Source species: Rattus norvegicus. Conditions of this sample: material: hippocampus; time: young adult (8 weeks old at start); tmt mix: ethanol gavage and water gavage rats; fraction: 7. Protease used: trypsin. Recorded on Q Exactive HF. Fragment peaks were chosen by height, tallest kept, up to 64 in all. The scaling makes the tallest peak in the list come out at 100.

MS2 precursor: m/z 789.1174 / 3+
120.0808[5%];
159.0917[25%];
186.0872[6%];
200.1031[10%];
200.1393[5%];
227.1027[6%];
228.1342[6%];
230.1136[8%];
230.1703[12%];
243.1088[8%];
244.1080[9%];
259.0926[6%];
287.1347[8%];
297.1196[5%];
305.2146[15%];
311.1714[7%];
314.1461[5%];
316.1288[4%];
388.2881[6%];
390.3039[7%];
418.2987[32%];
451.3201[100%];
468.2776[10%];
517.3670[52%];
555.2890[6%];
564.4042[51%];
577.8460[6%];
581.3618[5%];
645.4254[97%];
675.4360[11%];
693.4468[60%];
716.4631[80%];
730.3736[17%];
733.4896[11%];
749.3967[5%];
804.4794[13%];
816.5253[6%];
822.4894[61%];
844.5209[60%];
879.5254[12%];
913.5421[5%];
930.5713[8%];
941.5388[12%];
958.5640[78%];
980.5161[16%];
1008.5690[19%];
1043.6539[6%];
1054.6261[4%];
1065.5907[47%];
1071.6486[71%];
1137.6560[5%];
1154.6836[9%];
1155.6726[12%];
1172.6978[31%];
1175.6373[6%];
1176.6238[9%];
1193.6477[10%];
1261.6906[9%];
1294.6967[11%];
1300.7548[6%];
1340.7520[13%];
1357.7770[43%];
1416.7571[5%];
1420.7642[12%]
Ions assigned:
  451.3201 y1 +K[TMTpro]
  564.4042 y2 +I
  693.4468 y3 +E
  822.4894 y4 +E
  1008.5690 y5 +W
  1065.5907 y6 +G
  1193.6477 y7 +Q
  1294.6967 y8 +T
  418.2987 b1 +[TMTpro]-L
  517.3670 b2 +V
  645.4254 b3 +Q
  716.4631 b4 +A
  844.5209 b5 +Q
  958.5640 b6 +N
  1071.6486 b7 +L
  1172.6978 b8 +T
  1300.7548 b9 +Q
  1357.7770 b10 +G
  675.4360 y3-H2O
  804.4794 y4-H2O
  1175.6373 y7-H2O
  1176.6238 y7-NH3
  941.5388 b6-NH3
  1054.6261 b7-NH3
  1154.6836 b8-H2O
  1155.6726 b8-NH3
  1340.7520 b10-NH3
  390.3039 a1
  816.5253 a5
  930.5713 a6
  1043.6539 a7
  186.0872 internal QG
  200.1031 internal QA
  200.1393 internal VQ-CO
  228.1342 internal VQ
  230.1136 internal TQ
  243.1088 internal QN
  244.1080 internal GW
  259.0926 internal EE
  287.1347 internal TQG
  314.1461 internal AQN
  316.1288 internal WE
  159.0917 Imm-W
  305.2146 intact tag
Call: [TMTpro]-LVQAQNLTQGWEEIK[TMTpro] (prob. 0.99)
PTMs: a TMTpro tag on the N-terminus and a TMTpro tag on K15 | Molecular formula: C94[13C]14H175N23[15N]4O31 | Calculated mass: 2364.3298 Da | Matched intensity: 87% | Bonds covered: 14 of 14 | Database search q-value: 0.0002 | Species: Rattus norvegicus | Neutral mass: 2364.330 Da | Order not fixed by the main ion series: none